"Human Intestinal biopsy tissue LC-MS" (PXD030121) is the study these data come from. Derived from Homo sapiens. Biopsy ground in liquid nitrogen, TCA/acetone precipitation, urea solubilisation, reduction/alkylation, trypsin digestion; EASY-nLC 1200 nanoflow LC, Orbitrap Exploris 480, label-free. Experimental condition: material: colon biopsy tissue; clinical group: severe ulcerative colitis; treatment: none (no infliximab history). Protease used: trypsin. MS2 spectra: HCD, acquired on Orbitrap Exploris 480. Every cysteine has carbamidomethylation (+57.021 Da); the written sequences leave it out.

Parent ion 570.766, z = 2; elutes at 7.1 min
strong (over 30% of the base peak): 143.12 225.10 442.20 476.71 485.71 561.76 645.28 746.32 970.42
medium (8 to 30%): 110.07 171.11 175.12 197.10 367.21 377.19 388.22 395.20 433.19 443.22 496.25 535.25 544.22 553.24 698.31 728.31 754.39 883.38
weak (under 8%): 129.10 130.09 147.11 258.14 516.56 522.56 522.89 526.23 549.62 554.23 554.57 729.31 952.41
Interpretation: AVSHTSDMHR, very strong
Mods: none | Elemental formula: C45H73N17O16S | Theoretical neutral mass: 1139.5142 Da | Share of listed intensity explained: 88% | Cleavages seen: 7 of 9 | Protein: Adenylyl cyclase-associated protein 1 (CAP1, Q01518) | Residues: 20-29 | Species: Homo sapiens | Measured neutral mass: 1139.517 Da | Peptide ends: one end was not made by the enzyme | Order taken from the database: S6-D7, M8-H9
Fragment assignments: y1 at 175.12 | y3 at 443.22 | y5 at 645.28 | y6 at 746.32 | y7 at 883.38 | y7 2+ at 442.20 | y8 at 970.42 | y8 2+ at 485.71 | y9 2+ at 535.25 | b2 at 171.11 | b3 at 258.14 | b4 at 395.20 | b5 at 496.25 | b7 at 698.31 | y6-H2O at 728.31 | y6-NH3 at 729.31 | y7-H2O 2+ at 433.19 | y8-H2O at 952.41 | y8-H2O 2+ at 476.71 | y9-H2O 2+ at 526.23 | b4-H2O at 377.19 | a2 at 143.12 | a4 at 367.21 | p-H2O 2+ at 561.76 | internal-SH-CO at 197.10 | internal-SH at 225.10 | imm(H) at 110.07